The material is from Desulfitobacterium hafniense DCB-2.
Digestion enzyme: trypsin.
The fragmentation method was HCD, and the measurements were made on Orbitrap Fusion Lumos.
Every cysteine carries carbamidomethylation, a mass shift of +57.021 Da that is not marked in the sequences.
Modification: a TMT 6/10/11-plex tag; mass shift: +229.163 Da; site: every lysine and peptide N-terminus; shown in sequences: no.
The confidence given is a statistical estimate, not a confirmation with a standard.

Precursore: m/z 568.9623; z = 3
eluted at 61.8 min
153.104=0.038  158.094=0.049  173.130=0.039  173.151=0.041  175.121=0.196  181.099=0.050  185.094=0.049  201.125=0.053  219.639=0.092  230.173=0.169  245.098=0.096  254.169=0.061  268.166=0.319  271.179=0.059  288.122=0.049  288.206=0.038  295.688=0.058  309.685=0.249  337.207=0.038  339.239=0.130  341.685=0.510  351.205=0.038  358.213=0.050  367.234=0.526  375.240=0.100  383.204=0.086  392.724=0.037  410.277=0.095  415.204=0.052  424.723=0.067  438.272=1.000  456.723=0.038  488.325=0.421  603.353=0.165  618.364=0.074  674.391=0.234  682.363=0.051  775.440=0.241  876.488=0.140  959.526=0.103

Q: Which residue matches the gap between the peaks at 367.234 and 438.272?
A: For a gap of 71.038, the match is alanine (A), with residue mass 71.037.

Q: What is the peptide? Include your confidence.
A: HAPM[Oxidation]M[Oxidation]TTADLSLR 99%

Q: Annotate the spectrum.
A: 175.12: y1, 288.21: y2, 375.24: y3, 488.33: y4, 603.35: y5, 674.39: y6, 775.44: y7, 876.49: y8, 367.23: b1, 438.27: b2, 219.64: b2^2, 268.17: b3^2, 682.36: b4, 341.69: b4^2, 415.20: b5^2, 158.09: y1-NH3, 271.18: y2-NH3, 358.21: y3-NH3, 959.53: y9-CH4SO, 618.36: b4-CH4SO, 456.72: b6-H2O^2, 339.24: a1, 410.28: a2, 173.13: internal-LS-CO, 201.13: internal-LS, 245.10: internal-PM[Oxidation], 288.12: internal-TAD, 230.17: intact tag

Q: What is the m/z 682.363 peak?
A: That's b4 at m/z 682.363, in other words the first 4 residues (HAPM), charge 1+.